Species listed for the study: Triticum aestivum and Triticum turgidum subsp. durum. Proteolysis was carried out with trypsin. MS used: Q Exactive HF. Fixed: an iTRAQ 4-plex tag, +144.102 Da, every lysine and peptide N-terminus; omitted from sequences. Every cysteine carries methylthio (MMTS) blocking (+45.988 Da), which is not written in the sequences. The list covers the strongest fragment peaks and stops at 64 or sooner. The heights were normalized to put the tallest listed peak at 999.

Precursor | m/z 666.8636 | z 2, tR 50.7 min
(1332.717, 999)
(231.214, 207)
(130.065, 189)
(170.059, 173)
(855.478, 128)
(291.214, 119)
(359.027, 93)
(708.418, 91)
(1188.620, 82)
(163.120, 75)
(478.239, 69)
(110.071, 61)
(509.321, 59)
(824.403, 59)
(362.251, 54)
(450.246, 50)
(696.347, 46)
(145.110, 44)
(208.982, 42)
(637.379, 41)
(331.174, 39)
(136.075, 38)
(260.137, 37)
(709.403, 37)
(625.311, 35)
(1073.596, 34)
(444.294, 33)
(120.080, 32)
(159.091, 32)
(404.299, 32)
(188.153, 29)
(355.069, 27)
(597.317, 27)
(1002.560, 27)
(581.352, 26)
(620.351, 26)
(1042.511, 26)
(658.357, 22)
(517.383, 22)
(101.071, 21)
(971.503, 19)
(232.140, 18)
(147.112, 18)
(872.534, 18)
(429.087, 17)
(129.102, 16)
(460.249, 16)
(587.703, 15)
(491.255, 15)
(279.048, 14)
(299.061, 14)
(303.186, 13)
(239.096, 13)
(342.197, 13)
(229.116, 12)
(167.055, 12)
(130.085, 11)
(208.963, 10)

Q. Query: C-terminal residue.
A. Lysine, K.

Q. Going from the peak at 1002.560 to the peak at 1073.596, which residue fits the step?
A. Delta = 71.036; match: alanine (A) (residue mass 71.037).

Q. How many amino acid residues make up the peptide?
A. 9 residues in total.

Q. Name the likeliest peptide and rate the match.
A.
- DAFFAQFAK, high

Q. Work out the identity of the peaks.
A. 291.214 y(1); 362.251 y(2); 509.321 y(3); 637.379 y(4); 708.418 y(5); 855.478 y(6); 1002.560 y(7); 1073.596 y(8); 260.137 b(1); 331.174 b(2); 478.239 b(3); 625.311 b(4); 696.347 b(5); 824.403 b(6); 1042.511 b(8); 620.351 y(4)-NH3; 232.140 a(1); 450.246 a(3); 597.317 a(4); 658.357 p-NH3^2+; 1332.717 p; 101.071 Imm-Q; 120.080 Imm-F; 145.110 whole tag